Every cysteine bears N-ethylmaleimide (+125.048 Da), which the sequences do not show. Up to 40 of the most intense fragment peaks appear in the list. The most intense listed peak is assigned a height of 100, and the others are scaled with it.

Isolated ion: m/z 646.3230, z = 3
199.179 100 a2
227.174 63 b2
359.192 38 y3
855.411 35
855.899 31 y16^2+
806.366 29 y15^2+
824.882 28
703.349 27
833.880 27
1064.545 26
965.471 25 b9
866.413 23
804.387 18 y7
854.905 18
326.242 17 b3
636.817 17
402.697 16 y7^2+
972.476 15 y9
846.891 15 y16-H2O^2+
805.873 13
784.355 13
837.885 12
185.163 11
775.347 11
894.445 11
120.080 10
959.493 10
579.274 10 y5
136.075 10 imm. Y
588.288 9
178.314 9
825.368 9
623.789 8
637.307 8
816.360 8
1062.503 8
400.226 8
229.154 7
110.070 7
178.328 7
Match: LIVALNSTEPAPQGYPDK with an aluminium ion in place of three protons (+23.958 Da) (unlocalised) (about even)
Measured neutral mass: 1935.947 Da

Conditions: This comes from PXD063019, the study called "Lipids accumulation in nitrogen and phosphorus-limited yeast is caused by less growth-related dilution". The study's record names Yarrowia lipolytica and Rhodotorula toruloides. Experimental condition: strain: IFO0880; material: cells; method: label-free data-dependent acquisition, Orbitrap Fusion Lumos. The digestion used trypsin. Fragmentation was carried out by HCD.